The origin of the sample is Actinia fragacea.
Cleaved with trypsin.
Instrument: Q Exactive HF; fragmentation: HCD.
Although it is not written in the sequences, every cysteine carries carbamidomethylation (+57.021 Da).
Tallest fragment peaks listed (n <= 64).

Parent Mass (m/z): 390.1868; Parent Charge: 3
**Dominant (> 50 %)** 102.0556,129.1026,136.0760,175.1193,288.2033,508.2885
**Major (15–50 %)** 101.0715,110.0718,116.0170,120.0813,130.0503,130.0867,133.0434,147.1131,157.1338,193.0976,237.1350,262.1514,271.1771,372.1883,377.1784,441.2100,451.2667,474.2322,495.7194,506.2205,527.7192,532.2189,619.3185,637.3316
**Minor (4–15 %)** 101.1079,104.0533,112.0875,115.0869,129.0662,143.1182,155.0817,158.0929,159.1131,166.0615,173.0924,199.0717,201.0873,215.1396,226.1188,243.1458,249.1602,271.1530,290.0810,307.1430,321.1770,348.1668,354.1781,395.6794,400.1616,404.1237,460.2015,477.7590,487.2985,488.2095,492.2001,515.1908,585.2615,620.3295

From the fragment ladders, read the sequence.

A neutral mass of 1167.539 Da follows from the precursor at m/z 390.1868 with charge 3+.

Here is the y series, read from the C-terminus and starting from water plus a proton (19.018):
y1 175.1193: +156.1015 = R
y2 288.2033: +113.0840 = L/I
y3 451.2667: +163.0634 = Y
y4 508.2885: +57.0218 = G
y5 637.3316: +129.0431 = E
Last y -> MH+ (whole peptide): 531.21 = a gap, left open

b series from the N-terminal end, starting value H+ (1.007):
b2 243.1458: +242.1385 = perhaps E + L/I, or K + N (order unknown)
b3 372.1883: +129.0425 = E
b4 532.2189: +160.0306 = C(+57.02)

That gives [242.1385 Da]ECEGYLR; these steps do not settle the rest. L is written for L/I.

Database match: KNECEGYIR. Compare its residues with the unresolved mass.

242.1385: KN, 242.138 by calculation
Peptide mass: 1167.534 Da (calculated).

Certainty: 99%
Explained peaks: [(175.12, "y1"), (288.20, "y2"), (451.27, "y3"), (508.29, "y4"), (637.33, "y5"), (243.15, "b2"), (372.19, "b3"), (532.22, "b4"), (158.09, "y1-NH3"), (271.18, "y2-NH3"), (619.32, "y5-H2O"), (226.12, "b2-NH3"), (354.18, "b3-H2O"), (515.19, "b4-NH3"), (101.11, "a1"), (404.12, "internal NEC"), (102.06, "immonium E"), (112.09, "immonium R-NH3"), (133.04, "immonium C(cam)"), (136.08, "immonium Y")]